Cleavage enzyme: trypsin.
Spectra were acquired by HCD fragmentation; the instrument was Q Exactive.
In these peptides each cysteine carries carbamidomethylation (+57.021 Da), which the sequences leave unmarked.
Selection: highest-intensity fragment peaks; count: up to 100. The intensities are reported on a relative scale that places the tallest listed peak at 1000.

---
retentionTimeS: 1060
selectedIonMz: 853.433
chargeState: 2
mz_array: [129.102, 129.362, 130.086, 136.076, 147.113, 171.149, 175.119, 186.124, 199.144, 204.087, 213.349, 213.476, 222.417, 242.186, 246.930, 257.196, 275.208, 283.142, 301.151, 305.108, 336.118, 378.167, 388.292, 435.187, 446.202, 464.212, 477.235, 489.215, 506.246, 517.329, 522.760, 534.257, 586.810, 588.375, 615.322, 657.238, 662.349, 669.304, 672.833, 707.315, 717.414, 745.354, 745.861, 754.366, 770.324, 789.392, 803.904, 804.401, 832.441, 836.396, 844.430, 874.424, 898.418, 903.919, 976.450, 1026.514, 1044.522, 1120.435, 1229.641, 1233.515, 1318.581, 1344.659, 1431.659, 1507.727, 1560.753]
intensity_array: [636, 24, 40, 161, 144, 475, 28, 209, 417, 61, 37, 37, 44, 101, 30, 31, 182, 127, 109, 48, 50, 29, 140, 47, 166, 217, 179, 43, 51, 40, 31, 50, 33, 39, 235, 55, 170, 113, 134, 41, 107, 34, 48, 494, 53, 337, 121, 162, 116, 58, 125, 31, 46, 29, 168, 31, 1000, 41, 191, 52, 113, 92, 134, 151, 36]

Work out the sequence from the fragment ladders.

For the precursor at m/z 853.433 in charge state 2+, the neutral mass is 1704.851 Da.

y ladder, starting at 19.018 for water plus a proton, read from the C-terminus:
y1 147.113: +128.095 = K
y2 275.208: +128.095 = K
y3 388.292: +113.084 = L/I
y4 517.329: +129.037 = E
y5 588.375: +71.046 = A
y6 717.414: +129.039 = E
y7 832.441: +115.027 = D
y9 1044.522: +212.081 = a mass that would fit D + P
y11 1229.641: +185.119 = a mass that would fit G + K
y12 1344.659: +115.018 = D
y13 1507.727: +163.068 = Y
Delta (MH+ - last y): 198.13 = perhaps V + V

b series (read from the N-terminus; start 1.007, a proton):
b2 199.144: +198.137 = perhaps V + V
b4 477.235: +278.091 = a mass that would fit D + Y, or F + M, or M + M(+15.99)
b5 534.257: +57.022 = G
b6 662.349: +128.092 = K
b8 874.424: +212.075 = a mass that would fit D + P
b? 1318.581: +444.157 = an unread stretch
b? 1431.659: +113.078 = L/I
From the last b ion to the whole peptide (MH+, less water): 256.19 = perhaps K + K

What the steps support is [gap 198.137]YDGK[gap 212.075]DEAELKK; they leave the rest open. Any L could be I.

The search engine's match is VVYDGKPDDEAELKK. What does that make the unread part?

The gap of 198.137 is VV, calculated 198.137.
The gap of 212.075 is PD, calculated 212.080.
Total: 1704.857 Da calculated, 1704.851 Da from the precursor.

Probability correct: 99%
Peak labels:
| m/z | ion |
|---|---|
| 147.113 | y1 |
| 275.208 | y2 |
| 388.292 | y3 |
| 517.329 | y4 |
| 588.375 | y5 |
| 717.414 | y6 |
| 832.441 | y7 |
| 1044.522 | y9 |
| 522.760 | y9 2+ |
| 586.810 | y10 2+ |
| 1229.641 | y11 |
| 615.322 | y11 2+ |
| 1344.659 | y12 |
| 672.833 | y12 2+ |
| 1507.727 | y13 |
| 754.366 | y13 2+ |
| 803.904 | y14 2+ |
| 199.144 | b2 |
| 477.235 | b4 |
| 534.257 | b5 |
| 662.349 | b6 |
| 874.424 | b8 |
| 1318.581 | b12 |
| 1431.659 | b13 |
| 129.102 | y1-H2O |
| 130.086 | y1-NH3 |
| 257.196 | y2-H2O |
| 1026.514 | y9-H2O |
| 745.354 | y13-H2O 2+ |
| 745.861 | y13-NH3 2+ |
| 171.149 | a2 |
| 844.430 | p-H2O 2+ |
| 186.124 | internal-GK |
| 242.186 | internal-LK |
| 301.151 | internal-DGK |
| 336.118 | internal-YDG |
| 378.167 | internal-VYD |
| 435.187 | internal-VYDG |
| 464.212 | internal-YDGK |
| 657.238 | internal-PDDEAE |
| 136.076 | imm(Y) |
| 804.401 | y14 2+ isotope |